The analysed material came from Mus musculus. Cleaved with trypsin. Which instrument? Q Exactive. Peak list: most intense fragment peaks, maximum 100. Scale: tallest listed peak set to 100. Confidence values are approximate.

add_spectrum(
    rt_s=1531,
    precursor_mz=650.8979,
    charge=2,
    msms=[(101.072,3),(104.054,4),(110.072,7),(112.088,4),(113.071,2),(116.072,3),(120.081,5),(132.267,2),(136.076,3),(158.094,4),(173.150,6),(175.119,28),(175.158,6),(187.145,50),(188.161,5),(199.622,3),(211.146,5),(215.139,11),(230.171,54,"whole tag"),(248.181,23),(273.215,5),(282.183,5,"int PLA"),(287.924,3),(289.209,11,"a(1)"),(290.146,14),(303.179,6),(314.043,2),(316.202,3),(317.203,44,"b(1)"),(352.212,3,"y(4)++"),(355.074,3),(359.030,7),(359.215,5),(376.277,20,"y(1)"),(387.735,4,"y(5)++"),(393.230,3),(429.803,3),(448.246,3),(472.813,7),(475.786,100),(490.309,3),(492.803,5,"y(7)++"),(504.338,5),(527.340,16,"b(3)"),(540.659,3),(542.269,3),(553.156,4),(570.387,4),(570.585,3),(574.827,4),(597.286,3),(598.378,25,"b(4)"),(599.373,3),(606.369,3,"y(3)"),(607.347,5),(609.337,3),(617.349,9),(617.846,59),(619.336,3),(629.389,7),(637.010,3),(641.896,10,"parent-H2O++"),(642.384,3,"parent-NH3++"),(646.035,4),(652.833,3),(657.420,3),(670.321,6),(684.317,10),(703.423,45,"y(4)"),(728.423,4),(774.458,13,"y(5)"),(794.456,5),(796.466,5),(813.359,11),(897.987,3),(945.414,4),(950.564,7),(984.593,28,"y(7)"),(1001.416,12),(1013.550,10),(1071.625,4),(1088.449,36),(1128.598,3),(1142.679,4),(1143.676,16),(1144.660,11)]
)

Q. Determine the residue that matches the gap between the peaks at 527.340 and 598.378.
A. The peaks are 71.038 apart, matching alanine (A) with residue mass 71.037.

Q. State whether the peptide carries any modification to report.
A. Yes, the following: a TMT 6/10/11-plex tag on the N-terminus and a TMT 6/10/11-plex tag on K8.

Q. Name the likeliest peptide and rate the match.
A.
1. (+229.16)-SPLAPTEK(+229.16) (prob. 0.98)

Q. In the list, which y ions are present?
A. y1, y3, y4, y5 and y7.

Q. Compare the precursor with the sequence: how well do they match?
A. The error is +0.7 ppm relative to the theoretical m/z of 650.8975.

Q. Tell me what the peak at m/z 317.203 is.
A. The ion at m/z 317.203 is b(1), corresponding to the first residue (S), charge 1+.